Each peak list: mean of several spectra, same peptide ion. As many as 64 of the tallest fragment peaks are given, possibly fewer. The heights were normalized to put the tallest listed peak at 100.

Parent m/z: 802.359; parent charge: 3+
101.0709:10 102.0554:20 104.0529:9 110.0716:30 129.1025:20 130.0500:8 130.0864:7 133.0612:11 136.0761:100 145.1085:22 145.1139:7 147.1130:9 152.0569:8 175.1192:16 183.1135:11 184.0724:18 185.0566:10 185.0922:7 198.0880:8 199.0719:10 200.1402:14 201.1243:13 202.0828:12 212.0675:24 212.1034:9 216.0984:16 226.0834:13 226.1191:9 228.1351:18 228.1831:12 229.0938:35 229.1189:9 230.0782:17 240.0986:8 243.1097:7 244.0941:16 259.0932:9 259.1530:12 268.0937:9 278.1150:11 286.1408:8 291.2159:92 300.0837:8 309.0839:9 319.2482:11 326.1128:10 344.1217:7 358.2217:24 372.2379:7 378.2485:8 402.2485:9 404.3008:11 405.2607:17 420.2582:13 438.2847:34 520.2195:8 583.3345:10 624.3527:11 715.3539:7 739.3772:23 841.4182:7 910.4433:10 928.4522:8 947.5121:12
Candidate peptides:
  (+144.10)-NVPQEESLEDS(+79.97)DVDADFK(+144.10): 80%
  (+144.10)-NVPQEES(+79.97)LEDSDVDADFK(+144.10): 20%
The site of the modification is ambiguous.
Fragment assignments, assuming the first: 101.0709 imm Q, 102.0554 imm E, 145.1085 tag ion, 259.1530 b1, 286.1408 VDA internal, 291.2159 y1, 358.2217 b2, 438.2847 y2, 583.3345 b4, 624.3527 y4, 739.3772 y5, 841.4182 b6, 910.4433 b7-H2O, 928.4522 b7

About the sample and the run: The biological material was derived from Plasmodium falciparum. Ions fragmented via HCD.